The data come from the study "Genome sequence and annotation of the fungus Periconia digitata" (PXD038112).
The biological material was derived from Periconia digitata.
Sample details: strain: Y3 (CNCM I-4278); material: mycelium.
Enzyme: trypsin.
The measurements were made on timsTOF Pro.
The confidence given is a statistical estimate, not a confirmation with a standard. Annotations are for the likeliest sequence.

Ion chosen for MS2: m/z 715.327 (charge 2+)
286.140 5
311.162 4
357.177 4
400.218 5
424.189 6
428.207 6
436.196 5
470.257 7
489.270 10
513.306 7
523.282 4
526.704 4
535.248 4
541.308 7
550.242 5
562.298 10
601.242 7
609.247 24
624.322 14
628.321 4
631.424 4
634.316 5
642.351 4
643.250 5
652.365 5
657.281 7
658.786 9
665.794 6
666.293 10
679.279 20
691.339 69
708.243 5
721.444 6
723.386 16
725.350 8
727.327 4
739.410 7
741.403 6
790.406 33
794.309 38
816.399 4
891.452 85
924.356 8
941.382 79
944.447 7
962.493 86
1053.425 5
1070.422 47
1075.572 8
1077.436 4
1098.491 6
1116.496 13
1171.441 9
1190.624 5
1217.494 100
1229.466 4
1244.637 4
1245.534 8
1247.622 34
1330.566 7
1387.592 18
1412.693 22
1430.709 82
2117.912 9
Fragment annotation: y4+ = 436.20, b4+ = 489.27, y9-H2O++ = 526.70, y5+ = 550.24, y10++ = 609.25, y11-NH3++ = 657.28, y11++ = 665.79, y6+ = 679.28, y7+ = 794.31, y8-NH3+ = 924.36, y8+ = 941.38, y9+ = 1070.42, y10+ = 1217.49, y11+ = 1330.57
Best hit: VLFEFDENDSSK
Match confidence: 99%
PTMs: none
Bond coverage: 8 of 11
Organism: Periconia digitata
Neutral mass: 1428.639 Da
Order not fixed by the main ion series: D9-K12